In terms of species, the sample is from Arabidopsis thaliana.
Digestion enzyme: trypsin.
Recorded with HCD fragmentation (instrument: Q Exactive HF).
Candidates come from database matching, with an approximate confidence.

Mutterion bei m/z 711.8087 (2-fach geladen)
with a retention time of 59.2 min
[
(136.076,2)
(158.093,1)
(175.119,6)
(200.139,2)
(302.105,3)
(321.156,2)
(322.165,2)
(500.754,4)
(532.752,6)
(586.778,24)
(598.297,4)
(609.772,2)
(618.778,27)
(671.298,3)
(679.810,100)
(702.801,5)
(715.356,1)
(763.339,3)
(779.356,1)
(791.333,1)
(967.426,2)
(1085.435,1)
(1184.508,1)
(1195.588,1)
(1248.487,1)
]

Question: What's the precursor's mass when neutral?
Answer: 1421.603 Da, i.e. (m/z − 1.00728) × 2.

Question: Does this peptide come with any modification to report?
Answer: Yes (oxidation on M8).

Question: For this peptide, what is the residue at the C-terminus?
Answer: It is arginine (R).

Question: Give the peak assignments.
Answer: 136.076 imm. Y, 158.093 y1-NH3+, 175.119 y1+, 321.156 y2-NH3+, 500.754 y7-CH4SO++, 532.752 y7++, 586.778 y9-CH4SO++, 609.772 y9-H2O++, 618.778 y9++, 679.810 precursor-CH4SO++, 702.801 precursor-H2O++, 715.356 y5-CH4SO+, 763.339 a7+, 779.356 y5+, 791.333 b7+, 1085.435 b9+, 1184.508 b10-CH4SO+, 1248.487 b10+

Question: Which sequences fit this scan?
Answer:
- ADGDREFM[Oxidation]FYR 99%

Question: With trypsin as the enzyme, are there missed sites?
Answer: 1 in total, after R5.

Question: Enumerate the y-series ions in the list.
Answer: y1, y5, y7 and y9.